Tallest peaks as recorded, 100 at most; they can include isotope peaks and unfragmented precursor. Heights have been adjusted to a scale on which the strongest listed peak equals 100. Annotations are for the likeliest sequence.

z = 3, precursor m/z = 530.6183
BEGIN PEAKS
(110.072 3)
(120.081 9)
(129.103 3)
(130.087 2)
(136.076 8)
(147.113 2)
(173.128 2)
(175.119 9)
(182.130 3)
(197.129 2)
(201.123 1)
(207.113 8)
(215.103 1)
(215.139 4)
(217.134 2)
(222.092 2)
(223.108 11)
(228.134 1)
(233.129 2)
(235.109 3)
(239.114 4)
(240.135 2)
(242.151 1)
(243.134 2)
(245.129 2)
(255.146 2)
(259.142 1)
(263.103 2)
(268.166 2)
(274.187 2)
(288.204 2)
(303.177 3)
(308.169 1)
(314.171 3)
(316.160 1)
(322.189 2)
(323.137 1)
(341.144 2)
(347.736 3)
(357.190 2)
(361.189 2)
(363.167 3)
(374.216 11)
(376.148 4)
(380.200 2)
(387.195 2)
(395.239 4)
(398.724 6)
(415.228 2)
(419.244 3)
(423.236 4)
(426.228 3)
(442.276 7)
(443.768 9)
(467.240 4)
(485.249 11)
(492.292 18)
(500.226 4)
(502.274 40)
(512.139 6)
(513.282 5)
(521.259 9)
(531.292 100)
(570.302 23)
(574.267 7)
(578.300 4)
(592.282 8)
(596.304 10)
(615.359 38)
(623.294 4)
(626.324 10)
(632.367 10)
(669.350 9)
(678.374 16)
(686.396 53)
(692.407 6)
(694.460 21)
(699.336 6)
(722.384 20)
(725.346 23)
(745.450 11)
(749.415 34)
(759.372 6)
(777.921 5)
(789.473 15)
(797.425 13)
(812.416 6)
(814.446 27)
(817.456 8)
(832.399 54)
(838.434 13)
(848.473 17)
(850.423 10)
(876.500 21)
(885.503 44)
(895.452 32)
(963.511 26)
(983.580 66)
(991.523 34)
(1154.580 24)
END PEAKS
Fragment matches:
y1 175.119
y2 303.177
y3 374.216
y4 502.274
y5 615.359
y6 686.396
y12++ 678.374
b2 235.109
b3 363.167
y3-NH3 357.190
y4-NH3 485.249
y7-NH3 797.425
b5-H2O 574.267
b7-NH3 759.372
a2 207.113
imm(F) 120.081
Candidate: SFQQTIAQALQAQR
P(correct): 0.99
Modifications: none; Calculated mass: 1588.8322 Da; Mass error: +0.6 ppm; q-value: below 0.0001; Species: Toxoplasma gondii; Residues the ladder does not order: S1-F2, Q4-Q8

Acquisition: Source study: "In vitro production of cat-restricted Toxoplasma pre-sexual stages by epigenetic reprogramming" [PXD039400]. The study's record names Homo sapiens and Toxoplasma gondii RH. The sample: strain: RH AP2XII-1 mAID / AP2XI-2 mAID; material: infected human foreskin fibroblast cells; genotype: AP2XII-1 and AP2XI-2 conditional double knockdown (auxin-inducible degron); treatment: indole-3-acetic acid (AP2 depletion); time: 48 h; medium: DMEM with 10% fetal bovine serum. Protease used: trypsin. Tandem mass spectra were obtained on Q Exactive HF.